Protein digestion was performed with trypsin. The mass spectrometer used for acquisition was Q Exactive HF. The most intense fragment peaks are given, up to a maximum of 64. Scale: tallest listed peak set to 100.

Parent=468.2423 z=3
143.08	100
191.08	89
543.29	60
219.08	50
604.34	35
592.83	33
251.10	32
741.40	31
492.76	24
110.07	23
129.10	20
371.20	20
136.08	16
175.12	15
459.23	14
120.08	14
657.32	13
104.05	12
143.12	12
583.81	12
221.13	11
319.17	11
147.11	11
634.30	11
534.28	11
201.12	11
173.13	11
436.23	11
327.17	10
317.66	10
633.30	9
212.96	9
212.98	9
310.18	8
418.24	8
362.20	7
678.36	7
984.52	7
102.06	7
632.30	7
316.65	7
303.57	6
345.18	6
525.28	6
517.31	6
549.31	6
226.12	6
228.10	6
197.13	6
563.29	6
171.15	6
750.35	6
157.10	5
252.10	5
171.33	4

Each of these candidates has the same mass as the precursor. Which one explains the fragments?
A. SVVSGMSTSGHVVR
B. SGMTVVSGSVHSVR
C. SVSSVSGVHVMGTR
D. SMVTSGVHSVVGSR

D, namely SMVTSGVHSVVGSR.

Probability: 0.99
Peaks accounted for: 191.08 is a2+ | 543.29 is y11++ | 219.08 is b2+ | 604.34 is y6+ | 592.83 is y12++ | 741.40 is y7+ | 492.76 is y10++ | 110.07 is immonium H | 129.10 is GV-CO internal | 371.20 is y7++ | 175.12 is y1+ | 104.05 is immonium M | 583.81 is y12-H2O++ | 319.17 is y3+ | 534.28 is y11-H2O++ | 201.12 is VT internal | 173.13 is VT-CO internal | 418.24 is y4+ | 362.20 is y7-H2O++ | 984.52 is y10+ | 345.18 is VTSG internal | 517.31 is y5+ | 157.10 is GV internal